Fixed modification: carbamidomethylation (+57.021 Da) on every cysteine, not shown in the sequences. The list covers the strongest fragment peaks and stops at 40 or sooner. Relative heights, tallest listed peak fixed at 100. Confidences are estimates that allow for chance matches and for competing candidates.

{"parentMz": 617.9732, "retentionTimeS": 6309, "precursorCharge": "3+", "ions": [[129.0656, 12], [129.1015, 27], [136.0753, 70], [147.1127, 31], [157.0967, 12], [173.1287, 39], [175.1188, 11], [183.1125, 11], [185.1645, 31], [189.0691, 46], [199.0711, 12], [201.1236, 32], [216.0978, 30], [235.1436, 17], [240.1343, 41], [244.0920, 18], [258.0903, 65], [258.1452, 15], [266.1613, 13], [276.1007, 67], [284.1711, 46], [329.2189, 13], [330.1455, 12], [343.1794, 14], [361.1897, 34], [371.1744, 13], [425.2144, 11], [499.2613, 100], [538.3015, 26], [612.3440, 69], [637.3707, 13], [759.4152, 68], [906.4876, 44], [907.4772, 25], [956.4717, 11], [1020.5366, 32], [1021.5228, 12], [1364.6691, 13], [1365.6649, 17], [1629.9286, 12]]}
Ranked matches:
1. MGSLVGADTNFFISQHK (confidence 0.99)
Chemical formula: C82H126N22O25S
Monoisotopic mass: 1850.8985 Da
Precursor error: -0.4 ppm
Share of listed intensity explained: 70%
Observed mass: 1850.898 Da
Cleavage: one end was not made by the enzyme
Residues the ladder does not order: M1-G2, L4-V5, G6-N10, S14-Q15
Ions assigned: 129.07 is int. GA; 129.10 is y1-H2O; 147.11 is y1; 157.10 is int. VG; 173.13 is int. SL-CO; 183.11 is int. SL-H2O; 189.07 is b2; 201.12 is int. SL; 216.10 is int. TN; 240.13 is int. GSL-H2O; 244.09 is int. GAD; 258.09 is b3-H2O; 258.15 is int. GSL; 266.16 is y2-H2O; 276.10 is b3; 284.17 is y2; 371.17 is b4-H2O; 499.26 is y4; 612.34 is y5; 759.42 is y6; 906.49 is y7; 1364.67 is y12; 1365.66 is y12+i

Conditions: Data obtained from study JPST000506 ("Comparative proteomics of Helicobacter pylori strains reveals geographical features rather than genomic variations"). Recorded for this sample: organism: Helicobacter pylori. Cleavage enzyme: trypsin.